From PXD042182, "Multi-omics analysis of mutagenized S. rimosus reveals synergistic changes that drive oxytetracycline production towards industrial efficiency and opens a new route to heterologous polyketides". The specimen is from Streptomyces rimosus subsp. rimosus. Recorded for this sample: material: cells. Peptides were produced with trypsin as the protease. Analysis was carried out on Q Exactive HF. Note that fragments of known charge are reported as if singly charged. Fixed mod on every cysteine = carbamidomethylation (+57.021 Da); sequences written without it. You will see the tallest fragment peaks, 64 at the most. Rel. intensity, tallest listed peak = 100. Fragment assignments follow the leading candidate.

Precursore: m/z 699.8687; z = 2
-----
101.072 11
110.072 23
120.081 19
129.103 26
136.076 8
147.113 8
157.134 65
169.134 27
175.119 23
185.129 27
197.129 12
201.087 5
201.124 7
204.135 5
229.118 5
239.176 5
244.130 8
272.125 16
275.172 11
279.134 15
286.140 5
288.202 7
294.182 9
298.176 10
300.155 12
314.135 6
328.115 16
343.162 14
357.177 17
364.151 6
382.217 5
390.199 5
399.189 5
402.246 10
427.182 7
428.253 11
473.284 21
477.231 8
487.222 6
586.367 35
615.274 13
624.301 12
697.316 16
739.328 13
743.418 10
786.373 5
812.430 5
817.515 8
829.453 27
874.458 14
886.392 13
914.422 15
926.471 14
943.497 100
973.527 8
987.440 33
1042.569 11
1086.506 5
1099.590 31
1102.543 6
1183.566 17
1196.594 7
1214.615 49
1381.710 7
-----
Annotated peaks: 175.119: y1 +R, 288.202: y2 +L, 402.246: y3 +N, 473.284: y4 +A, 586.367: y5 +L, 829.453: y7 +QD, 943.497: y8 +N, 1042.569: y9 +V, 1099.590: y10 +G, 1214.615: y11 +D, 185.129: b2 +AI, 300.155: b3 +D, 357.177: b4 +G, 812.430: y7-NH3, 1196.594: y11-H2O, 157.134: a2, 201.124: int ID-CO, 229.118: int ID, 272.125: int DGV, 286.140: int IDG, 101.072: immonium Q
Proposed sequence: AIDGVNQDLANLR
Estimated probability: 0.99
PTMs: none | Chemical formula: C58H99N19O21 | Calculated monoisotopic mass: 1397.7263 Da | Mass error: -2.5 ppm | Explained intensity: 50% | Bonds covered: 10 of 12 | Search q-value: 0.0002 | Observed mass: 1397.723 Da | Order not fixed by the main ion series: A1-I2, Q7-D8